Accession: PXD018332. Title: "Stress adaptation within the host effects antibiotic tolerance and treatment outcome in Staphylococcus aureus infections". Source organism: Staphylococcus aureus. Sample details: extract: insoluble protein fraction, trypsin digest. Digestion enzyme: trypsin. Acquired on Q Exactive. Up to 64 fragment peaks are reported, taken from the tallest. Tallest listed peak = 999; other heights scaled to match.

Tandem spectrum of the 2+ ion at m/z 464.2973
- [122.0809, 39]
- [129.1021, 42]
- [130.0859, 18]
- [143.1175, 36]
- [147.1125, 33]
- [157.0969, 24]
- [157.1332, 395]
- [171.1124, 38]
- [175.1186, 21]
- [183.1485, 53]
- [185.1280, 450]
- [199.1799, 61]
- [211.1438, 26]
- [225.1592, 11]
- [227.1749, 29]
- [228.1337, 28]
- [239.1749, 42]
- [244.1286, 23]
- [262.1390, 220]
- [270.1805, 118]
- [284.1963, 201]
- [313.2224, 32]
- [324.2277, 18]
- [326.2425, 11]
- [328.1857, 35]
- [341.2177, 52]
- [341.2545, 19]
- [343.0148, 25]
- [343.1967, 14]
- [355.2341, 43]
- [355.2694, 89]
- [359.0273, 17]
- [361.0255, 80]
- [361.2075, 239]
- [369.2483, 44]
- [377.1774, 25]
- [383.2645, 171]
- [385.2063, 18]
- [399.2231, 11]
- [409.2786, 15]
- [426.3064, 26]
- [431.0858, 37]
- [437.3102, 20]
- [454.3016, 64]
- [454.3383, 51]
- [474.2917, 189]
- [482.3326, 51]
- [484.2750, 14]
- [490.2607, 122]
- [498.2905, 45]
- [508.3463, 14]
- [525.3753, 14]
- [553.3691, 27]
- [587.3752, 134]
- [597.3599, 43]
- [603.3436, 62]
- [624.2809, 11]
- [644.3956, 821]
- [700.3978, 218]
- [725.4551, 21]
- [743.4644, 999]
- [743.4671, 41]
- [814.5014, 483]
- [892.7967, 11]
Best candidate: LAVGLLVDK
Assignment confidence: 0.99
Formula: C43H78N10O12 | Calculated monoisotopic mass: 926.5801 Da | Backbone bonds with an ion: 8 of 8 | Measured neutral mass: 926.580 Da | Order not fixed by the main ion series: none
Identified fragments: 129.1021 y1-H2O | 130.0859 y1-NH3 | 143.1175 internal AV-CO | 147.1125 y1 | 157.0969 internal VG | 157.1332 a2 | 171.1124 internal AV | 185.1280 b2 | 199.1799 internal LL-CO | 227.1749 internal LL | 228.1337 internal AVG | 244.1286 y2-H2O | 262.1390 y2 | 270.1805 internal VGL | 284.1963 b3 | 313.2224 a4 | 326.2425 internal LLV | 328.1857 internal LVD | 341.2177 b4 | 343.1967 y3-H2O | 361.2075 y3 | 383.2645 internal VGLL | 426.3064 a5 | 454.3016 b5 | 474.2917 y4 | 587.3752 y5 | 644.3956 y6 | 725.4551 y7-H2O | 743.4671 y7 | 814.5014 y8